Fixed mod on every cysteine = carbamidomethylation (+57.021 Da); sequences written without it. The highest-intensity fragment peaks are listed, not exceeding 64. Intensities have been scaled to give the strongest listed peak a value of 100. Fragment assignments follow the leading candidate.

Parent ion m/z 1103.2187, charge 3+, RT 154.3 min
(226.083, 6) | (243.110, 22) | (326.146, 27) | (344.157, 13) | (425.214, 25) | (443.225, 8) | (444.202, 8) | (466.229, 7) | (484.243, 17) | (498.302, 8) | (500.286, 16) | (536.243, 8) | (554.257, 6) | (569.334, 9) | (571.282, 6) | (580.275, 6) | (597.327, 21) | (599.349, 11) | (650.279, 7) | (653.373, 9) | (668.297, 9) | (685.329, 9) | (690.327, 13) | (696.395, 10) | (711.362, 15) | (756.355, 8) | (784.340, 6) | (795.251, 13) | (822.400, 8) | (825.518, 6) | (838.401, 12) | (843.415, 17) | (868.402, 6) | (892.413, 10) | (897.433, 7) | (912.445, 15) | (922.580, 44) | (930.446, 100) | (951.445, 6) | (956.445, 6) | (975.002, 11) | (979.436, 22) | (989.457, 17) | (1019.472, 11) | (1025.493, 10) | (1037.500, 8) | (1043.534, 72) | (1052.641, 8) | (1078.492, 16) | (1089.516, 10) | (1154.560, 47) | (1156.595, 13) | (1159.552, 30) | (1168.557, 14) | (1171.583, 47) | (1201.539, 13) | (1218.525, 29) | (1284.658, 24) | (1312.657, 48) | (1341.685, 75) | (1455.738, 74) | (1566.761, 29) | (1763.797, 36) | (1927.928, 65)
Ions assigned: 498.30 (y4), 569.33 (y5), 843.42 (y7), 930.45 (y8), 1043.53 (y9), 1171.58 (y10), 1284.66 (y11), 1341.69 (y12), 1455.74 (y13), 1927.93 (y17), 1156.60 (y21^2+), 243.11 (b2), 344.16 (b3), 443.23 (b4), 571.28 (b5), 685.33 (b6), 1168.56 (b11), 912.45 (y8-H2O), 1154.56 (y10-NH3), 1566.76 (y14-NH3), 226.08 (b2-NH3), 326.15 (b3-H2O), 425.21 (b4-H2O), 554.26 (b5-NH3), 668.30 (b6-NH3), 979.44 (b9-NH3), 484.24 (internal-PDVTA), 597.33 (internal-PDVTAI)
Likeliest peptide: NQTVQNPDVTAIVSEQQNGLQISCNATHLK (very high)
Precursor error: +2.4 ppm; Intensity explained: 62%; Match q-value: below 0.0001; Protein match: SRS30C (BN1205_020430, B6KDK1); Location: 80-109; Species: Toxoplasma gondii; Observed mass: 3306.634 Da

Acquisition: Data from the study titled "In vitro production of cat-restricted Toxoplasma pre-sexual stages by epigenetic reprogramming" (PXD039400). The study's record names Homo sapiens and Toxoplasma gondii RH. Peptides were generated by digestion with trypsin. Instrument for these spectra: Q Exactive HF.